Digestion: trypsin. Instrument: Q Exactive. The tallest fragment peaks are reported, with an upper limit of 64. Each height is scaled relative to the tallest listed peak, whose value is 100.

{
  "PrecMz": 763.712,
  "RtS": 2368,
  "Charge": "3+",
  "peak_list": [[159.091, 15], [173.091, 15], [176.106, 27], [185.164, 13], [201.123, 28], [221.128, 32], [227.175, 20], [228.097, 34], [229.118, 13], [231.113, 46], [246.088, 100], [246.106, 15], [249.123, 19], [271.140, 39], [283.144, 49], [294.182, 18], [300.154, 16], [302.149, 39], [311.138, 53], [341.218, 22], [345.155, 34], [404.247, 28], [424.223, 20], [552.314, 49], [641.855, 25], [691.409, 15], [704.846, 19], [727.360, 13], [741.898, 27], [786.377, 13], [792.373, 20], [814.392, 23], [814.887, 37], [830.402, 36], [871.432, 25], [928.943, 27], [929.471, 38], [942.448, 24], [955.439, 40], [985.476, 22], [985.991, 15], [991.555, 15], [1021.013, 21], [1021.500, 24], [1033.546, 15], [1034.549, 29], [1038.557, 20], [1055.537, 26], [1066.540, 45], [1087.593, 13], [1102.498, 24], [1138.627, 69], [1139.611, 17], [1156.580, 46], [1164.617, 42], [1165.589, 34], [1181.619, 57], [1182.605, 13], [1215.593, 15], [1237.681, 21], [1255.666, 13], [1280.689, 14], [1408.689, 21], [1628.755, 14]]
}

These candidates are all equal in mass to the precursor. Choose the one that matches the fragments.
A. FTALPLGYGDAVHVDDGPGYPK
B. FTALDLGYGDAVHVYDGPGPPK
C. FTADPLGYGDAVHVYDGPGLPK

The answer is B, FTALDLGYGDAVHVYDGPGPPK.

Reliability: 99%
Identified fragments: y3 at 341.218, y6 at 552.314, y8 at 830.402, y9 at 929.471, y11 at 1165.589, y14 at 1408.689, y14²⁺ at 704.846, y15²⁺ at 786.377, y16 at 1628.755, y16²⁺ at 814.887, y17²⁺ at 871.432, y18²⁺ at 928.943, y19²⁺ at 985.476, y20²⁺ at 1021.013, b2 at 249.123, b2-H2O at 231.113, b3-H2O at 302.149, a2 at 221.128, internal ALD at 300.154